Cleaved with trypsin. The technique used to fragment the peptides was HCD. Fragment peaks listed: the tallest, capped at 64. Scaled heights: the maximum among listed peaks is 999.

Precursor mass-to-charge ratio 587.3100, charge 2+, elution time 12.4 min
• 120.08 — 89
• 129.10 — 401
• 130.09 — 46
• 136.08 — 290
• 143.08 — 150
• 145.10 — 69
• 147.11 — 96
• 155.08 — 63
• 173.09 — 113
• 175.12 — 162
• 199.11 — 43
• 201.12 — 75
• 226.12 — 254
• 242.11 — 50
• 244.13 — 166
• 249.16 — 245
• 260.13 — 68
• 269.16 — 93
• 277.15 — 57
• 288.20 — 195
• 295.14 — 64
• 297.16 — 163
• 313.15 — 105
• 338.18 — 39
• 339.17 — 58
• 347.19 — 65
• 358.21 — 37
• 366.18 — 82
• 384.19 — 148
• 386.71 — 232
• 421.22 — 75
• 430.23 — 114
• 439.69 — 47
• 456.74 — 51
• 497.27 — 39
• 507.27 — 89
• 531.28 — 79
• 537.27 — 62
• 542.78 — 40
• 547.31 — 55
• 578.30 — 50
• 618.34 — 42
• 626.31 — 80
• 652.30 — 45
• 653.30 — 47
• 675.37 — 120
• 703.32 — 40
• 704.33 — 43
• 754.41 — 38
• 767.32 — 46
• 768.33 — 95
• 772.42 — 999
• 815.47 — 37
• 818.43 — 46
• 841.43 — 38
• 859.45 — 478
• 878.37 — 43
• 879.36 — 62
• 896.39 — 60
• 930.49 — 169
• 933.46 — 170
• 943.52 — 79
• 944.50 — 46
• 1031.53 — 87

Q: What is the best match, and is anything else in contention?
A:
1. AATASPGASLAEK (confident, 99%)

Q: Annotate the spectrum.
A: {"y1-H2O": 129.10, "y1-NH3": 130.09, "b2": 143.08, "int(AT-CO)": 145.10, "y1": 147.11, "int(PG)": 155.08, "int(AT)": 173.09, "int(SL)": 201.12, "b3-H2O": 226.12, "int(SPG)": 242.11, "b3": 244.13, "int(TAS)": 260.13, "b4-H2O": 297.16, "int(ASPG)": 313.15, "y7 2+": 338.18, "y3": 347.19, "b5-H2O": 384.19, "y8 2+": 386.71, "y9-H2O 2+": 421.22, "y9 2+": 430.23, "y10-H2O 2+": 456.74, "int(PGASLA)": 497.27, "y11-H2O 2+": 507.27, "y12-H2O 2+": 542.78, "y5": 547.31, "p-H2O 2+": 578.30, "y6": 618.34, "y7": 675.37, "y8-H2O": 754.41, "y8": 772.42, "y9-H2O": 841.43, "y9": 859.45, "y10": 930.49, "y11": 1031.53}

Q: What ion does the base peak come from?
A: Peak at m/z 772.42, assigned y8: the last 8 residues (PGASLAEK), charge 1+.

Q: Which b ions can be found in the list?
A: b2 and b3.